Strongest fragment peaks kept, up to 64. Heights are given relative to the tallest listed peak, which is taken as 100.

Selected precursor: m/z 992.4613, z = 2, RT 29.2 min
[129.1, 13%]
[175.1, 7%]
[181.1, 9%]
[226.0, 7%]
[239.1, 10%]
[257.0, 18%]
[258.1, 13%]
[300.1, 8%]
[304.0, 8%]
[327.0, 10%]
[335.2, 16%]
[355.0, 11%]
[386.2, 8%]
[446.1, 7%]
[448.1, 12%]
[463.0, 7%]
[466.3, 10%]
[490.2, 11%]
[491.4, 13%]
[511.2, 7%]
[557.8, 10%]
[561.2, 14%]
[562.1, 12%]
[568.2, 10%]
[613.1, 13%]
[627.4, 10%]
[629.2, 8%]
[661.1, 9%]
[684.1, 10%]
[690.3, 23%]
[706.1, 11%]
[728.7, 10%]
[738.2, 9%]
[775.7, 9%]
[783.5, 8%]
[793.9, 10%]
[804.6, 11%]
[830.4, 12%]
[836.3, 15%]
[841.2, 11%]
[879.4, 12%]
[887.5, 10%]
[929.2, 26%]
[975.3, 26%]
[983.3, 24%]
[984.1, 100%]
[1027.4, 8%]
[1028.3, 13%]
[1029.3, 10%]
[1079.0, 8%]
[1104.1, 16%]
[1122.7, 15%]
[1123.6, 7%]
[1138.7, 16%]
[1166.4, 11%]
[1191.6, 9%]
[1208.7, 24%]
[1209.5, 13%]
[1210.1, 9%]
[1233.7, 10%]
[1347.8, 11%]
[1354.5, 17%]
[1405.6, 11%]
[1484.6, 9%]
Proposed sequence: QPSSTETDTVTFEASQQK (confidence 0.90)
Mods: none
Chemical formula: C82H130N22O35
Backbone bonds with an ion: 8 of 17
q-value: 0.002
Measured neutral mass: 1982.908 Da
Order taken from the database: Q1-P2, S4-E6, T9-F12, S15-K18
Matched peaks: y1-H2O = 129.1; b2 = 226.0; y2-H2O = 257.0; y3-NH3 = 386.2; y4 = 490.2; y5 = 561.2; b6-NH3 = 613.1; y11++ = 627.4; y6 = 690.3; y15++ = 836.3; b9-H2O = 929.2; parent-H2O++ = 983.3; b10-H2O = 1028.3; b10-H2O M+1 = 1029.3; y10 = 1138.7; y12 = 1354.5; b13-H2O = 1405.6

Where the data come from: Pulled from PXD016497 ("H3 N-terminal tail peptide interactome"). Material from Xenopus laevis was analysed. Sample conditions: material: egg extract; extract: biotinylated H3.3 N-terminal tail peptide pull-down, streptavidin beads. Proteins were subjected to digestion with trypsin. Note that the data were acquired on Orbitrap Fusion with HCD fragmentation. Fragment tolerance: 0.5 m/z.